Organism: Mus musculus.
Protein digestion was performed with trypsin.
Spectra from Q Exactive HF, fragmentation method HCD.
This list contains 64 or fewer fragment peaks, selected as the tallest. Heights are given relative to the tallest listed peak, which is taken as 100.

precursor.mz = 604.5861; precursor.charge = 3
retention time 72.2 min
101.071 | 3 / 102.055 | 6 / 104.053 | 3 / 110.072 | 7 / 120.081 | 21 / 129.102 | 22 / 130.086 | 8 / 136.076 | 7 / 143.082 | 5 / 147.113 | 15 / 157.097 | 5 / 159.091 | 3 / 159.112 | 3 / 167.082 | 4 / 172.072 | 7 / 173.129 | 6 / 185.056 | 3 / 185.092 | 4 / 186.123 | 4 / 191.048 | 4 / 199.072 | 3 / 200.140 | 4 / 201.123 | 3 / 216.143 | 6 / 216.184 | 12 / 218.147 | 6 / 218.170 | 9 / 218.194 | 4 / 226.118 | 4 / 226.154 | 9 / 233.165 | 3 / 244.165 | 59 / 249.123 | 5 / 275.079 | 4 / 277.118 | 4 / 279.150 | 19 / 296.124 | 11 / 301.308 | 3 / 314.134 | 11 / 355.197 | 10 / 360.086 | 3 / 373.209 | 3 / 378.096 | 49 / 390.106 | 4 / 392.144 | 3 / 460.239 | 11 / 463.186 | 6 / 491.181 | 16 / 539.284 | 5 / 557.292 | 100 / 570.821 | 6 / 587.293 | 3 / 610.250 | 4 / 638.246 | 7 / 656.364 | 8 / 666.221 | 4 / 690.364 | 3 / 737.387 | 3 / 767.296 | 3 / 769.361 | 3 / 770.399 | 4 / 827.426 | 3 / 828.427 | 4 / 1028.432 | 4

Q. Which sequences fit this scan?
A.
1. DDM[Oxidation]IFEDCGNVPSEPK 99%

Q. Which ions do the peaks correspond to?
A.
* 102.06 = imm E
* 104.05 = imm M
* 120.08 = imm F
* 129.10 = y1-H2O
* 130.09 = y1-NH3
* 147.11 = y1
* 157.10 = internal PS-CO
* 167.08 = internal PS-H2O
* 172.07 = internal GN
* 185.09 = internal PS
* 226.15 = y2-H2O
* 244.17 = y2
* 249.12 = internal FE-CO
* 275.08 = internal CGN
* 277.12 = internal FE
* 279.15 = y5++
* 296.12 = internal PSE-H2O
* 314.13 = internal PSE
* 355.20 = y3-H2O
* 360.09 = b3-H2O
* 373.21 = y3
* 378.10 = b3
* 390.11 = internal DCGN
* 392.14 = internal FED
* 460.24 = y4
* 463.19 = a4
* 491.18 = b4
* 539.28 = y5-H2O
* 557.29 = y5
* 610.25 = a5
* 638.25 = b5
* 656.36 = y6
* 767.30 = b6
* 770.40 = y7
* 827.43 = y8
* 828.43 = y8 13C
* 1028.43 = y10-NH3

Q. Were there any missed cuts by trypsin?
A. Missed sites: 0.

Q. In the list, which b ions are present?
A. b3, b4, b5 and b6.